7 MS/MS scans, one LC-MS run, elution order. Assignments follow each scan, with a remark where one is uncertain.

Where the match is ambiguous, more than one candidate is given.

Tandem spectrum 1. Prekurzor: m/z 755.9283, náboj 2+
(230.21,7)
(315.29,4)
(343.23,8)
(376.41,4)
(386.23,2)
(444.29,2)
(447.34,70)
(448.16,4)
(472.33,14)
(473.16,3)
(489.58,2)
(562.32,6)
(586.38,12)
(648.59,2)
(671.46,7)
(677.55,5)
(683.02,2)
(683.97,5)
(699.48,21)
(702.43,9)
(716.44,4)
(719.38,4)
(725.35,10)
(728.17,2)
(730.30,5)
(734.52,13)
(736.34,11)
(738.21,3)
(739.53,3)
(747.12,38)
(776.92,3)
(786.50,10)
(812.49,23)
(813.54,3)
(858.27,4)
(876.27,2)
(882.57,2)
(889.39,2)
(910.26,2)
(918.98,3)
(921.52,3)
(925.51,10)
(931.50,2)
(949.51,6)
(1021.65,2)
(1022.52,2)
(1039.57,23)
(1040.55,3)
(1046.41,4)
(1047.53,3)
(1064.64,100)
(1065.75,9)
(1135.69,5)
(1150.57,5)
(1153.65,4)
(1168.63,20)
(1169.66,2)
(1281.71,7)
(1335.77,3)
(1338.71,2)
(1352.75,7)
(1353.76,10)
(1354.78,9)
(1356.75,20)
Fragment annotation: 315.29 a1 | 343.23 b1 | 376.41 y1 | 444.29 a2 | 447.34 y2 | 448.16 y2 13C | 472.33 b2 | 473.16 b2 13C | 562.32 y3 | 586.38 b3 | 671.46 a4 | 699.48 b4 | 725.35 y4 | 747.12 prec-H2O++ | 786.50 b5 | 812.49 y5 | 813.54 y5 13C | 921.52 a6 | 925.51 y6 | 931.50 b6-H2O | 949.51 b6 | 1021.65 y7-H2O | 1039.57 y7 | 1040.55 y7 13C | 1064.64 b7 | 1065.75 b7 13C | 1135.69 b8 | 1150.57 y8-H2O | 1168.63 y8 | 1169.66 y8 13C
Potential peptides:
  [TMT6plex]-IENLSYDAK[TMT6plex] | 99%
Molecular formula: C62[13C]8H113N13[15N]2O21
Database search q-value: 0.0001
From protein: Sacsin (SACS, Q9NZJ4)
Order taken from the database: none

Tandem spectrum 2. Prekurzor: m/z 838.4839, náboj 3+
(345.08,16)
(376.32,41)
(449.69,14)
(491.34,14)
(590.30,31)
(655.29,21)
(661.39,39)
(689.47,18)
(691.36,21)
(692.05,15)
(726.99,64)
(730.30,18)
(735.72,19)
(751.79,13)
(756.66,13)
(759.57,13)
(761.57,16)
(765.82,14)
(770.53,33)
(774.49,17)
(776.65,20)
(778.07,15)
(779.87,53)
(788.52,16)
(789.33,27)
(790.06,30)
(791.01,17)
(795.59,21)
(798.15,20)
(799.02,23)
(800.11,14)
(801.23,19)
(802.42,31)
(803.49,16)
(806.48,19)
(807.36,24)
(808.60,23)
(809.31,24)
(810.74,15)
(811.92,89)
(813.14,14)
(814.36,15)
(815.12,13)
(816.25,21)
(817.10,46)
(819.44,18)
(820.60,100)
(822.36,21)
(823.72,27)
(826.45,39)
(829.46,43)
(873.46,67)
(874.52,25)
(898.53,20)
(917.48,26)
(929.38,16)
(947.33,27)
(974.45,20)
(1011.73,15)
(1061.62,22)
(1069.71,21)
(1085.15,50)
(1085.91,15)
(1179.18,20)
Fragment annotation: 345.08 b1 | 376.32 y1 | 491.34 y2 | 590.30 y3 | 661.39 y4 | 691.36 b9++ or y16+++ | 726.99 b10++ | 751.79 y13++ | 761.57 b11-H2O++ | 770.53 b11++ | 873.46 y6 | 874.52 y6 13C | 898.53 b4 | 974.45 y7 | 1011.73 b5 | 1061.62 y8 | 1069.71 b17++ | 1085.15 y17++
Potential peptides:
  [TMT6plex]-DPVK[TMT6plex]LPTTAASTPDAVDK[TMT6plex] | 99%
Molecular formula: C103[13C]12H192N23[15N]3O35
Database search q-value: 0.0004
From protein: Amyloid-beta precursor protein (APP, P05067)
Order taken from the database: P2-K4, P6-A10, P13-D14

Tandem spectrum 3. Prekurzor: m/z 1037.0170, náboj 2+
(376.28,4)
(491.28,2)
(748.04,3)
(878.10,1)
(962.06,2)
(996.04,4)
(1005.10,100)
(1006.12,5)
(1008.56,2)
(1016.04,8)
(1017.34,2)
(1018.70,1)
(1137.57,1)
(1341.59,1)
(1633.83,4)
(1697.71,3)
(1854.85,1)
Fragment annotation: 376.28 y1 | 491.28 y2 | 748.04 y8++ | 1008.56 y6 | 1137.57 y7 | 1341.59 b8 | 1697.71 b11
Potential peptides:
  [Acetyl]-M[Oxidation]EMEK[TMT6plex]EFEQIDK[TMT6plex] | 80%
  [Acetyl]-MEM[Oxidation]EK[TMT6plex]EFEQIDK[TMT6plex] | 5%
Positional isomers that this scan does not fully resolve.
From protein: Tyrosine-protein phosphatase non-receptor type 1 (PTPN1, P18031)

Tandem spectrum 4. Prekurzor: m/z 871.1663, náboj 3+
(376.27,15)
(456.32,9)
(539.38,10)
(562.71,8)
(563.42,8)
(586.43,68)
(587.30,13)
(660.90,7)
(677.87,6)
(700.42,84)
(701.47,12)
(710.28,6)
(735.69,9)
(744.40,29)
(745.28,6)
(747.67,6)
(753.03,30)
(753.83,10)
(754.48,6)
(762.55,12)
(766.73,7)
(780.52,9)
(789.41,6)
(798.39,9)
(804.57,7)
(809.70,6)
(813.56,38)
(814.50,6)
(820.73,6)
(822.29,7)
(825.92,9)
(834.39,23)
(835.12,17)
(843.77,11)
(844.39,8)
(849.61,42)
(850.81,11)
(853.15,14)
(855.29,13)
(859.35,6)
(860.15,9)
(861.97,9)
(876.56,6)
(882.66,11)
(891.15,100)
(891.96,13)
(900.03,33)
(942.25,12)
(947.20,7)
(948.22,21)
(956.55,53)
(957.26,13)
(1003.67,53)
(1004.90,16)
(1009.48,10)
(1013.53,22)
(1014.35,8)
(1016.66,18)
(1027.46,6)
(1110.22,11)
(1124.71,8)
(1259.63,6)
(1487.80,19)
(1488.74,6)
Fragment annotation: 376.27 y1 | 456.32 b2-H2O | 586.43 y3 | 587.30 y3 13C | 700.42 y4 | 701.47 y4 13C | 744.40 b11++ | 789.41 b5 | 798.39 y12++ | 813.56 y5 | 814.50 y5 13C | 834.39 b13-H2O++ | 843.77 b13++ | 855.29 y13++ | 891.15 b14-H2O++ | 900.03 b14++ | 956.55 b15++ | 1013.53 b16++ | 1016.66 b7 | 1124.71 y8 | 1259.63 b9 | 1487.80 b11 | 1488.74 b11 13C
Potential peptides:
  [TMT6plex]-FPTLTNINENNPTLLNPIK[TMT6plex] | 99%
Molecular formula: C113[13C]8H197N27[15N]2O34
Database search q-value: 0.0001
From protein: NADH-ubiquinone oxidoreductase chain 5 (MT-ND5, P03915)
Order taken from the database: F1-T5, N8-E9, P12-T13, P17-I18

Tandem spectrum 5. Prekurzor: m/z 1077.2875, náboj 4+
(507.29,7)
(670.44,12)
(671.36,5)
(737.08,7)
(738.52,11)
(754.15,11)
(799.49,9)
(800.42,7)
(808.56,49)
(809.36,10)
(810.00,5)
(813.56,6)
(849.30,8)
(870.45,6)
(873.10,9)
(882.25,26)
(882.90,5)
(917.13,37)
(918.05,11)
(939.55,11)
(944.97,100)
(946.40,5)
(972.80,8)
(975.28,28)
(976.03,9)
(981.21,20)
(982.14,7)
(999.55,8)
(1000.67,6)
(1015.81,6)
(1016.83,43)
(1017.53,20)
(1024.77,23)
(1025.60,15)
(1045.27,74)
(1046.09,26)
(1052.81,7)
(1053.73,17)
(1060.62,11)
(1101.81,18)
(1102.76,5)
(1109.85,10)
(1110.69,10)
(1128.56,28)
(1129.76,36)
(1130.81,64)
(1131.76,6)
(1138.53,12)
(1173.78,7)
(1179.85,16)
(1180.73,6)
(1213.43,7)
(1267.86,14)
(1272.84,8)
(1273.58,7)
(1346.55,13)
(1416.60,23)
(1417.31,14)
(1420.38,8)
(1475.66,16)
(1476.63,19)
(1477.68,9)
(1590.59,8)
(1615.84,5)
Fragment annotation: 507.29 y2 | 670.44 y3 | 671.36 y3 13C | 738.52 y10++ | 799.49 y4 | 808.56 b12++ | 813.56 b5 | 917.13 y11++ | 981.21 y12++ | 999.55 b7 | 1000.67 b7 13C | 1016.83 y13++ | 1024.77 b15++ | 1045.27 y14++ | 1101.81 y15++ | 1109.85 b17++ | 1110.69 b8-H2O | 1128.56 b8 | 1138.53 b18++ | 1173.78 b19++ | 1179.85 y17++ | 1272.84 y18++ | 1346.55 y19++ | 1416.60 b21++ | 1475.66 y10 | 1476.63 y21++ | 1615.84 b12
Potential peptides:
  [TMT6plex]-QVINEGEEPENFFWVGIGAQK[TMT6plex]PYDDDAEYMK[TMT6plex] | 99%
Molecular formula: C187[13C]12H292N41[15N]3O60S
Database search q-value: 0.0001
From protein: Protein flightless-1 homolog (FLII, Q13045)
Order taken from the database: Q1-E5, G6-E7, P9-E10, N11-F12, P22-A27, M30-K31

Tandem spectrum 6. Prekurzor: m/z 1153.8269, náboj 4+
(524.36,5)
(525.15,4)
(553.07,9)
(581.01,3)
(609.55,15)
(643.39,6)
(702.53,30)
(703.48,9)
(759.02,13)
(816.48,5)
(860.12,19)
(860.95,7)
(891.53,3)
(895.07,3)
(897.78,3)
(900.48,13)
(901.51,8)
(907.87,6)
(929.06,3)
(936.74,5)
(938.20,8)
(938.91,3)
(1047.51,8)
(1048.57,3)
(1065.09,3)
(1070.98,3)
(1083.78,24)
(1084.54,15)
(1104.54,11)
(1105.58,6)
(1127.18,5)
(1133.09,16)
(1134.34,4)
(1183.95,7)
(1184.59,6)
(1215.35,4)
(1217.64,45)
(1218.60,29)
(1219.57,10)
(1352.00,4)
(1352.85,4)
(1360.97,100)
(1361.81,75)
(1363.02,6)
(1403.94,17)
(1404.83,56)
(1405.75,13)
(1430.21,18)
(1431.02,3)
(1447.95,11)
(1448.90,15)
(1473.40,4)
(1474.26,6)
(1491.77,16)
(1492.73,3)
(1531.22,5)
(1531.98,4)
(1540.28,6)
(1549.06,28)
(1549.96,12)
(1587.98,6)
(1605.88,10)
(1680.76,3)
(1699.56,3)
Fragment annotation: 553.07 b8++ | 581.01 y11++ | 609.55 b9++ | 643.39 b4 | 702.53 b10++ | 759.02 b11++ | 860.12 b13++ | 891.53 y8 | 900.48 b6 | 901.51 b6 13C | 1047.51 b7 | 1048.57 b7 13C | 1083.78 y19++ | 1104.54 b8 | 1105.58 b8 13C | 1133.09 y20++ | 1217.64 b9 | 1218.60 b9 13C | 1360.97 y24++ | 1403.94 b10 or y25++ | 1447.95 y26++ | 1549.06 y28++
Potential peptides:
  [TMT6plex]-VQADEQFGIWLDSSSPEQTVPYLWSEETPATPIGQAIHR | 90%
Molecular formula: C205[13C]4H312N51[15N]O66
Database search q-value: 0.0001
From protein: Cytoplasmic dynein 1 heavy chain 1 (DYNC1H1, Q14204)
Order taken from the database: V1-D4, E5-Q6, D12-S13, P16-T19, P21-T28, P29-T31, P32-R39

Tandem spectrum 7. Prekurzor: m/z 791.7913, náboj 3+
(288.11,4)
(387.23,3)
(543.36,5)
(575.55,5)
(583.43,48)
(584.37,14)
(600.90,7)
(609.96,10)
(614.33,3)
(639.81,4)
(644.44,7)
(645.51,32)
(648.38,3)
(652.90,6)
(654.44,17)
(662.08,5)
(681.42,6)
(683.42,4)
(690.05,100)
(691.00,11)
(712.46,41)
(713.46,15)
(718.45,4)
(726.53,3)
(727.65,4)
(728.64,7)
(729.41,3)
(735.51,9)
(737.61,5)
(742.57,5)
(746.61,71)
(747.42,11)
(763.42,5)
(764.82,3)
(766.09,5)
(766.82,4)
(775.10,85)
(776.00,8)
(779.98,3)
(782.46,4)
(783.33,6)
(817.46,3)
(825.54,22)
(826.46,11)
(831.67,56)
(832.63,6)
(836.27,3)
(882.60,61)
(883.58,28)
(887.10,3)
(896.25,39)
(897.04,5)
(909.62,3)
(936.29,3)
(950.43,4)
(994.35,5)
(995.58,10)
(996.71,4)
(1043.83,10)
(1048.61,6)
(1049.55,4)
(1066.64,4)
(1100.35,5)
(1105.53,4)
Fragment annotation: 387.23 y3 | 543.36 b3 | 583.43 y5 | 584.37 y5 13C | 609.96 b10-H2O++ | 644.44 b4 | 645.51 b11-H2O++ | 654.44 b11++ or y13-H2O++ | 690.05 b12++ | 712.46 y6 | 713.46 y6 13C | 746.61 b13++ | 775.10 b14++ | 825.54 y7 | 826.46 y7 13C | 831.67 b15++ | 882.60 y8 | 883.58 y8 13C | 896.25 b16++ | 995.58 y9 | 996.71 y9 13C | 1043.83 b19++ | 1048.61 b8 | 1049.55 b8 13C | 1066.64 y10
Potential peptides:
  [TMT6plex]-VDVTFGSLTSAALGLEPVVLR | 99%
Molecular formula: C105[13C]4H182N25[15N]O32
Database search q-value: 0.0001
From protein: HAUS augmin-like complex subunit 5 (HAUS5, O94927)
Order taken from the database: V1-V3, F5-L8, T9-A11, P17-V18, L20-R21

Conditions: The sample under study is from Homo sapiens. The sample: fraction: 5. The peptides result from digestion with trypsin. MS/MS on Orbitrap Fusion Lumos, fragmentation by CID. MS2 resolution: low (0.5 m/z tolerance).